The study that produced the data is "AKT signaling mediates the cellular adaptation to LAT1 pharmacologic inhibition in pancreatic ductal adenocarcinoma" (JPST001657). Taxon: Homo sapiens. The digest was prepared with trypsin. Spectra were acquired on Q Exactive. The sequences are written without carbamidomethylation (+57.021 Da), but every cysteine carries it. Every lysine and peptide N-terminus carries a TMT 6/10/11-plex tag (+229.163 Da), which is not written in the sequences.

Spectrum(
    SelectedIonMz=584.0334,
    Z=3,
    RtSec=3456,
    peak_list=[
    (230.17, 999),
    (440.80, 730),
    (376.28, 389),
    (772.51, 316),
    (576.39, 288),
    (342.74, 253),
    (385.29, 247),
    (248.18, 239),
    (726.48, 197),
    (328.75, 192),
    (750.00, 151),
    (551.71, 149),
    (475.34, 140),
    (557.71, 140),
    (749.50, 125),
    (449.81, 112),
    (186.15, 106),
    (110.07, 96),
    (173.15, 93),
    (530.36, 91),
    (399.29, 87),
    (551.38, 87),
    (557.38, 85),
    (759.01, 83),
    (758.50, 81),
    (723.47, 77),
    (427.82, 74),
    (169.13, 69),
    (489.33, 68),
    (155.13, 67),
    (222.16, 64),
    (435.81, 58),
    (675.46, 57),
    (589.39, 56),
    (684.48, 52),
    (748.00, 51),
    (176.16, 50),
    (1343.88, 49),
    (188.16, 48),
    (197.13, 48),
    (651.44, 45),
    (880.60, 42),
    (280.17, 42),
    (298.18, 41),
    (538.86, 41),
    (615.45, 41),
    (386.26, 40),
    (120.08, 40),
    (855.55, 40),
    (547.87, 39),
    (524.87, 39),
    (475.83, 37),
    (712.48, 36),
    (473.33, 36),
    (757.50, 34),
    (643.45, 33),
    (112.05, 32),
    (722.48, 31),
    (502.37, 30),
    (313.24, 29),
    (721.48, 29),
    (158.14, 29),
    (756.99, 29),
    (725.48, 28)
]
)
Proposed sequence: PKIT(ph)PVTVK
ID confidence: 99%
PTMs: phosphorylation on T4 | Share of listed intensity explained: 54% | Source protein: Nucleolar and coiled-body phosphoprotein 1 (NOLC1, Q14978) | Location: 185-193 | Observed mass: 1749.078 Da
Explained peaks: tag ion = 230.17; internal-PVT-H2O = 280.17; internal-PVT = 298.18; b2++ = 342.74; y1 = 376.28; b3++ = 399.29; b4-H3PO4++ = 440.80; y2 = 475.34; b5-H3PO4++ = 489.33; b6-H3PO4++ = 538.86; parent-H3PO4+++ = 551.38; parent-H3PO4+++ 13C = 551.71; y3 = 576.39; b7-H3PO4++ = 589.39; y4 = 675.46; b2 = 684.48; y5 = 772.51; y6-H3PO4 = 855.55; b4-H3PO4 = 880.60